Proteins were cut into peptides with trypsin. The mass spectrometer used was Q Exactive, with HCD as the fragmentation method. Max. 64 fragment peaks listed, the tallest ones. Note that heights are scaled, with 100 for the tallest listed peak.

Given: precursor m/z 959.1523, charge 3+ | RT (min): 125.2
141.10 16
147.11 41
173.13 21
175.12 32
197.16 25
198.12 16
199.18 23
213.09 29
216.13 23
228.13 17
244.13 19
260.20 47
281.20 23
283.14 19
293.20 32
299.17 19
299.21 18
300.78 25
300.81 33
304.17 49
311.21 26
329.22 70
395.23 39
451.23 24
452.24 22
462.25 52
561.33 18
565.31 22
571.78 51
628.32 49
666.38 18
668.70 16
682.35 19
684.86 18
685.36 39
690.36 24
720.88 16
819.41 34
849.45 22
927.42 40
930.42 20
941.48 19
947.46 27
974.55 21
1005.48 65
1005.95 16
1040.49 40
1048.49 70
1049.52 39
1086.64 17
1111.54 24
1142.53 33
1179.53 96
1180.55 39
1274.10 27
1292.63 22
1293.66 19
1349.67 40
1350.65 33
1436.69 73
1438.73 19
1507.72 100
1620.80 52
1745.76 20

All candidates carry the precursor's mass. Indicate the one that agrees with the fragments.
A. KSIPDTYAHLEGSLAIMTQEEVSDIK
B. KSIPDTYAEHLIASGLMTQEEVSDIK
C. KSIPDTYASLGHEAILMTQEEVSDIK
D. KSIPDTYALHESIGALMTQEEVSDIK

B, sequence KSIPDTYAEHLIASGLMTQEEVSDIK. Matched b and y ion counts: 15 for A, 21 for B, 12 for C and 15 for D.

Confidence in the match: 99%
Ions assigned: y1 at 147.11, b2-H2O at 198.12, internal PD at 213.09, b2 at 216.13, y2 at 260.20, b3-H2O at 311.21, b3 at 329.22, internal AEHL at 451.23, y4 at 462.25, y5 at 561.33, b10^2 at 571.78, b11^2 at 628.32, b12^2 at 684.86, y6 at 690.36, y7 at 819.41, y8-NH3 at 930.42, y8 at 947.46, b9 at 1005.48, b10 at 1142.53, y10 at 1179.53, y23^2 at 1274.10, y11 at 1292.63, y12 at 1349.67, y13 at 1436.69, y14 at 1507.72, y15 at 1620.80